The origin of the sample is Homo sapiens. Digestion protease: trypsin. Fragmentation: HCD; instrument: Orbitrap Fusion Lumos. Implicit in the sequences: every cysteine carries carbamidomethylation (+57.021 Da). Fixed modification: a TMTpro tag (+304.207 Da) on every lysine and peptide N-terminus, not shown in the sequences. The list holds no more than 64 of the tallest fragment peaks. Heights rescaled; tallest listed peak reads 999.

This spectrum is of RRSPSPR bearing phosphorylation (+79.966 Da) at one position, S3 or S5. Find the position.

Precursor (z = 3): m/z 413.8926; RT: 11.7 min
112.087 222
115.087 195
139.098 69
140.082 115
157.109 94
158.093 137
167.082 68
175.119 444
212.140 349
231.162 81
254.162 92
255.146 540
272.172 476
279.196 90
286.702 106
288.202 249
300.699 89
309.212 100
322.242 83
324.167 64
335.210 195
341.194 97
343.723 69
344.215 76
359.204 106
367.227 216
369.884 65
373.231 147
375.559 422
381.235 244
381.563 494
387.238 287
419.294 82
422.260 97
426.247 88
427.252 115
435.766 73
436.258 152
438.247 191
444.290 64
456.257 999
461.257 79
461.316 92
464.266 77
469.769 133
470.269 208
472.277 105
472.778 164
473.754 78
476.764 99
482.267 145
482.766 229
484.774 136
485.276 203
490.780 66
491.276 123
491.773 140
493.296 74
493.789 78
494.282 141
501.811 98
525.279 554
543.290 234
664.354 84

Modification site S3, peptide RRS(ph)PSPR. Take y3 at 359.204 and y4 at 456.257: this evidence fits S3 and not S5.

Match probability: 98%
Fragment ions: 112.087 immonium R-NH3, 157.109 y1-H2O, 158.093 y1-NH3, 175.119 y1, 231.162 b1(2+), 254.162 y2-H2O, 255.146 y2-NH3, 272.172 y2, 300.699 b2-NH3(2+), 309.212 b2(2+), 341.194 y3-H2O, 343.723 b3-H3PO4(2+), 359.204 y3, 381.235 precursor-H3PO4(3+), 435.766 b5-H3PO4(2+), 438.247 y4-H2O, 456.257 y4, 461.316 b1, 525.279 y5-H3PO4